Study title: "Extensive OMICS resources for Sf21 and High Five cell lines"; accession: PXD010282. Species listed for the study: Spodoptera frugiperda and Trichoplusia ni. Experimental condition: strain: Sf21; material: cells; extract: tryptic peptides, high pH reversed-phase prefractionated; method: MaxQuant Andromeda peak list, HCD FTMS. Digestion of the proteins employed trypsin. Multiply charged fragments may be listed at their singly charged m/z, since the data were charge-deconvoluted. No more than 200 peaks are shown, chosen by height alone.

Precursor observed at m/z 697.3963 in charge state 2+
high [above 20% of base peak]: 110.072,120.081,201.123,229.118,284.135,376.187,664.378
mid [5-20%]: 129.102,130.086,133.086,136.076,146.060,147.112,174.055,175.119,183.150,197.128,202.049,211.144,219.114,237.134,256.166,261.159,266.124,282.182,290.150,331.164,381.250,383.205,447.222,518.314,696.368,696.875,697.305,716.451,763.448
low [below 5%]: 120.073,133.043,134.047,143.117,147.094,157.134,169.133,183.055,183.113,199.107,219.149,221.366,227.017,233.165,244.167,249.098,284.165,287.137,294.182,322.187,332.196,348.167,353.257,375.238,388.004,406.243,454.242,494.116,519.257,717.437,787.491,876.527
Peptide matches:
  DLFAALVPLAVHQ (0.99)
Modifications: none
Chemical formula: C66H104N16O17
Theoretical neutral mass: 1392.7765 Da
Error: +1.1 ppm
Backbone bonds with an ion: 9 of 12
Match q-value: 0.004
Measured neutral mass: 1392.778 Da
Peptide ends: one end was not made by the enzyme
Annotation:
| m/z | ion |
|---|---|
| 284.135 | y2 |
| 383.205 | y3 |
| 454.242 | y4 |
| 664.378 | y6 |
| 763.448 | y7 |
| 876.527 | y8 |
| 229.118 | b2 |
| 376.187 | b3 |
| 447.222 | b4 |
| 266.124 | y2-H2O |
| 201.123 | a2 |
| 169.133 | int(VP-CO) |
| 183.150 | int(PL-CO) |
| 197.128 | int(VP) |
| 211.144 | int(PL) |
| 219.114 | int(FA) |
| 233.165 | int(LF-CO) |
| 237.134 | int(VH) |
| 256.166 | int(AAL) |
| 261.159 | int(LF) |
| 282.182 | int(PLA) |
| 290.150 | int(FAA) |
| 332.196 | int(LFA) |
| 381.250 | int(ALVP) |
| 110.072 | Imm-H |
| 120.081 | Imm-F |